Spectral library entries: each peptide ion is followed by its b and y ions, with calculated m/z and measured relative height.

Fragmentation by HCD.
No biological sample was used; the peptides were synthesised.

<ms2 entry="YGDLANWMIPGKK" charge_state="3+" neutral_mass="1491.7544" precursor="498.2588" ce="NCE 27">
<mz_array>147.113 215.145 221.092 271.687 336.119 429.282 449.203 522.787 542.366 579.329 634.283 636.842 665.353 673.407 820.362 859.486 951.403 973.529</mz_array>
<intensity_array>249 125 83 48 152 999 43 69 354 93 96 141 358 278 110 126 43 60</intensity_array>
<ann>"y_1" "y_4++" "b_2" "y_5++" "b_3" "y_4" "b_4" "y_9++" "y_5" "y_10++" "b_6" "y_11++" "y_12++" "y_6" "b_7" "y_7" "b_8" "y_8"</ann>
</ms2>

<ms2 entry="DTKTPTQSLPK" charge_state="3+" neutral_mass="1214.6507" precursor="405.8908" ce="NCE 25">
<mz_array>147.113 217.082 222.644 244.166 272.142 286.674 322.666 345.177 357.250 385.724 436.248 444.282 446.225 500.295 543.277 550.819 572.340 644.325 673.388 770.441 871.488</mz_array>
<intensity_array>119 250 15 999 54 16 68 86 113 129 27 759 280 333 88 21 480 101 79 270 70</intensity_array>
<ann>"y_1" "b_2" "y_4++" "y_2" "b_5++" "y_5++" "b_6++" "b_3" "y_3" "y_7++" "y_8++" "y_4" "b_4" "y_9++" "b_5" "y_10++" "y_5" "b_6" "y_6" "y_7" "y_8"</ann>
</ms2>

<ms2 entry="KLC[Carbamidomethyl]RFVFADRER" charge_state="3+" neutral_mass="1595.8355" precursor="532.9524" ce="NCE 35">
<mz_array>175.119 230.635 242.186 288.148 304.162 323.667 397.201 402.217 402.731 446.735 460.263 476.265 511.784 520.270 575.290 646.327 647.348 678.336 711.869 734.878 793.395 1137.587</mz_array>
<intensity_array>999 953 55 63 162 34 76 34 66 32 155 69 34 164 40 87 129 104 253 132 70 177</intensity_array>
<ann>"y_1" "y_3++" "b_2" "y_4++" "y_2" "y_5++" "y_6++" "b_3" "b_6++" "y_7++" "y_3" "b_7++" "b_8++" "y_8++" "y_4" "y_5" "b_10++" "y_10++" "b_11++" "y_11++" "y_6" "b_9"</ann>
</ms2>

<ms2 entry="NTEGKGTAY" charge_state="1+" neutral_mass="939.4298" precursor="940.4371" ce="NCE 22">
<mz_array>216.098 345.140 402.162 530.257 539.282 587.278 596.304 688.326 725.346 759.363 826.394</mz_array>
<intensity_array>122 51 103 340 97 198 354 528 161 999 73</intensity_array>
<ann>"b_2" "b_3" "b_4" "b_5" "y_5" "b_6" "y_6" "b_7" "y_7" "b_8" "y_8"</ann>
</ms2>

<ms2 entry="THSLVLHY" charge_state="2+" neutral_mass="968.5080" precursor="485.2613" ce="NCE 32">
<mz_array>182.081 239.114 319.140 326.146 394.724 432.224 434.737 439.230 531.293 538.298 644.377 651.382 731.409</mz_array>
<intensity_array>302 987 999 192 96 213 275 143 73 351 97 238 432</intensity_array>
<ann>"y_1" "b_2" "y_2" "b_3" "b_7++" "y_3" "y_7++" "b_4" "y_4" "b_5" "y_5" "b_6" "y_6"</ann>
</ms2>